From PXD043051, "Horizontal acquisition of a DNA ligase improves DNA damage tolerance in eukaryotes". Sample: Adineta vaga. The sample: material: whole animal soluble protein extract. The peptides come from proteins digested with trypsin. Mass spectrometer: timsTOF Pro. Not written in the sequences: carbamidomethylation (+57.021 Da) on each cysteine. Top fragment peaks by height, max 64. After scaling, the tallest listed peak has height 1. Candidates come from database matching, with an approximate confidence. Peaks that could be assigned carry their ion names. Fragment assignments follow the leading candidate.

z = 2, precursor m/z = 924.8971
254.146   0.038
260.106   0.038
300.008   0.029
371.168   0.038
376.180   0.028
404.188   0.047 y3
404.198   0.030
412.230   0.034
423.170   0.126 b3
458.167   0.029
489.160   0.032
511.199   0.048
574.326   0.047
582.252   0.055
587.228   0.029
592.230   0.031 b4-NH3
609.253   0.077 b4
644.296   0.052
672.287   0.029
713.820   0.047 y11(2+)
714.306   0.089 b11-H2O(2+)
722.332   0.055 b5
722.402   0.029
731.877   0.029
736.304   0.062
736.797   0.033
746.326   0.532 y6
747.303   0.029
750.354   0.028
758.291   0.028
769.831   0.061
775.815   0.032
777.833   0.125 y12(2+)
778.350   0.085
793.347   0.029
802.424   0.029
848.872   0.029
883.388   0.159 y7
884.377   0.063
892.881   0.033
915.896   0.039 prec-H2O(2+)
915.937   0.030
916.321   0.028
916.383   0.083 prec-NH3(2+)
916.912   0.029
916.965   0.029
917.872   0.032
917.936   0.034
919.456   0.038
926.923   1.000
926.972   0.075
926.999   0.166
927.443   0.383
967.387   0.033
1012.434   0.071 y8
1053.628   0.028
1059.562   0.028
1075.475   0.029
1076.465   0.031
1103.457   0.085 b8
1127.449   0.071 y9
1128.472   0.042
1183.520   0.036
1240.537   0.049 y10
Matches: {"YMQWLDEHPNMNDR": "99%"}
PTMs: none
Calculated mass: 1847.7719 Da
Bonds covered: 8 of 13
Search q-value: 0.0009
Source protein: Conserved oligomeric Golgi complex subunit 5 (EDS130_LOCUS1454, A0A813RRK1)
Location: 741-754